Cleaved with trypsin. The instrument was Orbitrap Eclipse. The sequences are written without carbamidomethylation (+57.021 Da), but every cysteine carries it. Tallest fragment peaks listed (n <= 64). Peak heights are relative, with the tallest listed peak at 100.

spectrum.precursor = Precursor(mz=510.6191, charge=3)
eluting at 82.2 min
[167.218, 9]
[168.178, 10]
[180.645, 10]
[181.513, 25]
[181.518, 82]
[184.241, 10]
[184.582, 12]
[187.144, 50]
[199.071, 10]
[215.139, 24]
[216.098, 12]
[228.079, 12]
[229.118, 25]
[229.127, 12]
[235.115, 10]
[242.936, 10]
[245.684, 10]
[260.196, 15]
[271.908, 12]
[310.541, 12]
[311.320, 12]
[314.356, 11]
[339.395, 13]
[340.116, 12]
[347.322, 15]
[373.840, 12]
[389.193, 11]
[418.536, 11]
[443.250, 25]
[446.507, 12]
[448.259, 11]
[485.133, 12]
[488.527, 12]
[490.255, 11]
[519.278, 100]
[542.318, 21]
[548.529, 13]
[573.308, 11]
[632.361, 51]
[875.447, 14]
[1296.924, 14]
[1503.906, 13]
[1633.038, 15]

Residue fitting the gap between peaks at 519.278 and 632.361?
The gap amounts to 113.083; the matching residue is leucine or isoleucine (L/I) at residue mass 113.084.

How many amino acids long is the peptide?
The peptide has 14 residues.

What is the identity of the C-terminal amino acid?
K, lysine.

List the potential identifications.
{"TIVEVLNELGSDLK": "99%"}

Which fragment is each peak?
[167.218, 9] unknown
[168.178, 10] unknown
[180.645, 10] unknown
[181.513, 25] unknown
[181.518, 82] unknown
[184.241, 10] unknown
[184.582, 12] unknown
[187.144, 50] a2
[199.071, 10] unknown
[215.139, 24] b2
[216.098, 12] unknown
[228.079, 12] unknown
[229.118, 25] unknown
[229.127, 12] unknown
[235.115, 10] unknown
[242.936, 10] unknown
[245.684, 10] unknown
[260.196, 15] y2
[271.908, 12] unknown
[310.541, 12] unknown
[311.320, 12] unknown
[314.356, 11] unknown
[339.395, 13] unknown
[340.116, 12] unknown
[347.322, 15] unknown
[373.840, 12] unknown
[389.193, 11] unknown
[418.536, 11] unknown
[443.250, 25] b4
[446.507, 12] unknown
[448.259, 11] unknown
[485.133, 12] unknown
[488.527, 12] unknown
[490.255, 11] unknown
[519.278, 100] y5
[542.318, 21] b5
[548.529, 13] unknown
[573.308, 11] unknown
[632.361, 51] y6
[875.447, 14] y8
[1296.924, 14] unknown
[1503.906, 13] unknown
[1633.038, 15] unknown

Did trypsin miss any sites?
Missed sites: 0.

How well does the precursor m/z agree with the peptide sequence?
Computed m/z 510.6189, giving +0.4 ppm error.